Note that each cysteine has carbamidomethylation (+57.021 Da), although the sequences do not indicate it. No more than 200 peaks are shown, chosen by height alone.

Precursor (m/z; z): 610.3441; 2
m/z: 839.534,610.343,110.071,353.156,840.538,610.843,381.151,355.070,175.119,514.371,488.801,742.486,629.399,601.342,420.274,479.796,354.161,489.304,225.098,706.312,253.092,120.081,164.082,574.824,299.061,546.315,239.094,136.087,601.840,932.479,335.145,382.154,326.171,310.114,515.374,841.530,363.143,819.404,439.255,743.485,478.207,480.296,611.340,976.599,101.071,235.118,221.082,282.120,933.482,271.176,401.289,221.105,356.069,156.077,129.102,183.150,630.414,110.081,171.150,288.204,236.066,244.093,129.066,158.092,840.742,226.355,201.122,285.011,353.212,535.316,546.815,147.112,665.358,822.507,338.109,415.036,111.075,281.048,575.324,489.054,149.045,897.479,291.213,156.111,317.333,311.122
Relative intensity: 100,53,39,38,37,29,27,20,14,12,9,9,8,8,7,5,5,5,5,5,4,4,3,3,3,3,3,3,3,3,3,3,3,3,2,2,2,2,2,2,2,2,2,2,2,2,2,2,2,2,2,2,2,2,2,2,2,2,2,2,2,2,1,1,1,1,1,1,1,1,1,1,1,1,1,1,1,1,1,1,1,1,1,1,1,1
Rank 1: AGDHPIDLLLR - 99%
PTMs: none | Molecular formula: C54H90N16O16 | Monoisotopic mass: 1218.6721 Da | Error: +1.3 ppm | Precursor neutral mass: 1218.674 Da
Assigned peaks: a2 (101.071), immonium H (110.071), immonium H iso1 (111.075), b2 (129.066), y1-NH3 (158.092), y1 (175.119), int(DH-CO) (225.098), int(HP) (235.118), b3 (244.093), int(DH) (253.092), y2-NH3 (271.176), y2 (288.204), int(GDH) (310.114), int(PID) (326.171), a4 (353.156), a4 iso1 (354.161), b4-H2O (363.143), b4 (381.151), b4 iso1 (382.154), y3 (401.289), y7^2+ (420.274), int(PIDL) (439.255), b5 (478.207), y8-H2O^2+ (479.796), y8-H2O^2+ iso1 (480.296), y8^2+ (488.801), y8^2+ iso1 (489.304), y4 (514.371), y4 iso1 (515.374), y9^2+ (546.315), y9^2+ iso1 (546.815), y10^2+ (574.824), y10^2+ iso1 (575.324), precursor-H2O^2+ (601.342), precursor-H2O^2+ iso1 (601.840), precursor^2+ (610.343), precursor^2+ iso1 (610.843), precursor^2+ iso2 (611.340), y5 (629.399), b7 (706.312), y6 (742.486), y6 iso1 (743.485), b8 (819.404), y7-NH3 (822.507), y7 (839.534), y7 iso1 (840.538), b9 (932.479), b9 iso1 (933.482), y8 (976.599)

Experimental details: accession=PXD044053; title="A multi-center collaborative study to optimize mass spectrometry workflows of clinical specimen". The specimen is from Homo sapiens. Protein cleavage by trypsin. The experiment used HCD for fragmentation.